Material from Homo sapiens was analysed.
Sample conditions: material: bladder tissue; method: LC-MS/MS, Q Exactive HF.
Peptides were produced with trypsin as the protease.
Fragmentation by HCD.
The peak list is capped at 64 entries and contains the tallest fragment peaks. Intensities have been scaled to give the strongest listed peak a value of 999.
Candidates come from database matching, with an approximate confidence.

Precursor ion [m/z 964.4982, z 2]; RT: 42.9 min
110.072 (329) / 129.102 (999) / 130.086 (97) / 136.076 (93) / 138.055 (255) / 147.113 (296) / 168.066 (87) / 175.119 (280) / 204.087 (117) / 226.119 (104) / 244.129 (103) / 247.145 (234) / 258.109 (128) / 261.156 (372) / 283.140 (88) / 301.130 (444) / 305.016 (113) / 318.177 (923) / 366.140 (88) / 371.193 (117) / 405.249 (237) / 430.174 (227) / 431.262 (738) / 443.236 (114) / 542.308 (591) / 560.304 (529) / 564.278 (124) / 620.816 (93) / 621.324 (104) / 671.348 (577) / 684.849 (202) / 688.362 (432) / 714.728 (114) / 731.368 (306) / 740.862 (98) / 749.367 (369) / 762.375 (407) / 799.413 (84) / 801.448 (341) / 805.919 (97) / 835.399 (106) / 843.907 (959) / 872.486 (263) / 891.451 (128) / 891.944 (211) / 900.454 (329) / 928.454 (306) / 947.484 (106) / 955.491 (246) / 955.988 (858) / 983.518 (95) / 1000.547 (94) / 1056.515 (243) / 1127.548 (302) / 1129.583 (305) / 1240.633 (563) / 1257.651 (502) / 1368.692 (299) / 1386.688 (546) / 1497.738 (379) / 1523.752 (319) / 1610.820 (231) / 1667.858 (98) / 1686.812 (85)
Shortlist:
- KIYHEQEQALQELGNK [99%]
Modified residues: none | Elemental formula: C84H134N24O28 | Bond coverage: 15 of 15 | Protein's organism: Homo sapiens
Fragment annotation:
- 110.072: H immonium
- 129.102: y1-H2O
- 130.086: y1-NH3
- 136.076: Y immonium
- 147.113: y1
- 244.129: y2-NH3
- 258.109: internal EQ
- 261.156: y2
- 301.130: internal YH
- 318.177: y3
- 371.193: internal LQE
- 405.249: b3
- 430.174: internal YHE
- 431.262: y4
- 542.308: b4
- 560.304: y5
- 564.278: b9++
- 620.816: b10++
- 621.324: b10++ isotope
- 671.348: b5
- 684.849: b11++
- 688.362: y6
- 740.862: b12-NH3++
- 749.367: b12++
- 762.375: y13++
- 799.413: b6
- 801.448: y7
- 805.919: b13++
- 835.399: y14-NH3++
- 843.907: y14++
- 872.486: y8
- 891.451: b15++
- 891.944: y15-NH3++
- 900.454: y15++
- 928.454: b7
- 955.491: p-H2O++
- 955.988: p-NH3++
- 983.518: y9-NH3
- 1000.547: y9
- 1056.515: b8
- 1127.548: b9
- 1129.583: y10
- 1240.633: b10
- 1257.651: y11
- 1368.692: b11
- 1386.688: y12
- 1497.738: b12
- 1523.752: y13
- 1610.820: b13
- 1667.858: b14
- 1686.812: y14